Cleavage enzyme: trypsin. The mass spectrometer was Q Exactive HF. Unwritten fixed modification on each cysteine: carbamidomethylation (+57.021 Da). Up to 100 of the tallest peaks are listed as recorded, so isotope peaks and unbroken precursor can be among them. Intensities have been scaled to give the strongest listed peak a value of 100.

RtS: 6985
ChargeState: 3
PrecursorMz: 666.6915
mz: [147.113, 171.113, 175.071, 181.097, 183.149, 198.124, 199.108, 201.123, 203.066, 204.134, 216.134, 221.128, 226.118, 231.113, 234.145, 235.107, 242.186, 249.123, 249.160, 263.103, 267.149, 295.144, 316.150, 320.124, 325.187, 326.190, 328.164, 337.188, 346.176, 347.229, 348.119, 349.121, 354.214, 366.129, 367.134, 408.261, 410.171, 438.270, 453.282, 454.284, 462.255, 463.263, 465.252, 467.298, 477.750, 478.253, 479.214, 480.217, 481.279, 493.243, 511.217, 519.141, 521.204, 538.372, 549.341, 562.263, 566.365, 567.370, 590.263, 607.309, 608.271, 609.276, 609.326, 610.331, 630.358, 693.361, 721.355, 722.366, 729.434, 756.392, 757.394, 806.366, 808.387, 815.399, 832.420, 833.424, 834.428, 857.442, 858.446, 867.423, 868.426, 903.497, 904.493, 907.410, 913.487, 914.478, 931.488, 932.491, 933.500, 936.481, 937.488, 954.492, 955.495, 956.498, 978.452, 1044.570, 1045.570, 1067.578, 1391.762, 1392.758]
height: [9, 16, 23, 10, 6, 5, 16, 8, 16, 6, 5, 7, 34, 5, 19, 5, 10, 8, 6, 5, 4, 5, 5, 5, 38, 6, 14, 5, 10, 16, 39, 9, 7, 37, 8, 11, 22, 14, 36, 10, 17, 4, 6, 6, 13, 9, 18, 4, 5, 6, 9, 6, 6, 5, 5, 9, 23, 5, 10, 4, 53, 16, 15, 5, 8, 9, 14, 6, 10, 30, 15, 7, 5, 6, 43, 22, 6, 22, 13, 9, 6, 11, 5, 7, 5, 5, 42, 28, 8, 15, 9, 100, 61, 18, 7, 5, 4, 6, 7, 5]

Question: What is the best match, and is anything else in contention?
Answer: DSYLKPQVLPTFFDISK
ID confidence: secure, 99%

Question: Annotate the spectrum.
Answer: 147.113 y1, 171.113 PT-CO internal, 175.071 a2, 181.097 PT-H2O internal, 198.124 PQ-CO internal, 199.108 PT internal, 201.123 IS internal, 203.066 b2, 216.134 y2-H2O, 221.128 TF-CO internal, 226.118 PQ internal, 231.113 TF-H2O internal, 234.145 y2, 235.107 FD-CO internal, 242.186 LK internal, 249.123 TF internal, 263.103 FD internal, 267.149 FF-CO internal, 295.144 FF internal, 316.150 DIS internal, 325.187 PQV internal, 326.190 PQV internal 13C, 328.164 PTF-H2O internal, 346.176 PTF internal, 347.229 y3, 348.119 b3-H2O, 349.121 b3-H2O 13C, 354.214 KPQ internal, 366.129 b3, 367.134 b3 13C, 410.171 FFD internal, 438.270 PQVL internal, 453.282 KPQV internal, 454.284 KPQV internal 13C, 462.255 y4, 467.298 LKPQ internal, 477.750 y8 2+, 478.253 y8 2+ 13C, 479.214 b4, 480.217 b4 13C, 493.243 PTFF internal, 511.217 TFFD internal, 607.309 b5, 608.271 PTFFD internal, 609.276 PTFFD internal 13C, 609.326 y5, 610.331 y5 13C, 721.355 PTFFDI internal, 756.392 y6, 757.394 y6 13C, 815.399 b7-NH3, 832.420 b7, 833.424 b7 13C, 834.428 b7 13C2, 857.442 y7, 858.446 y7 13C, 903.497 a8, 904.493 a8 13C, 931.488 b8, 932.491 b8 13C, 933.500 b8 13C2, 936.481 y8-H2O, 937.488 y8-H2O 13C, 954.492 y8, 955.495 y8 13C, 956.498 y8 13C2, 1044.570 b9, 1045.570 b9 13C, 1067.578 y9, 1391.762 y12, 1392.758 y12 13C

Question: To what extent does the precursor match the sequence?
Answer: Error in ppm: +0.8 (calculated m/z 666.6909).

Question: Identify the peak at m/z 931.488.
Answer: It is b8 at m/z 931.488: the first 8 residues (DSYLKPQV), charge 1+.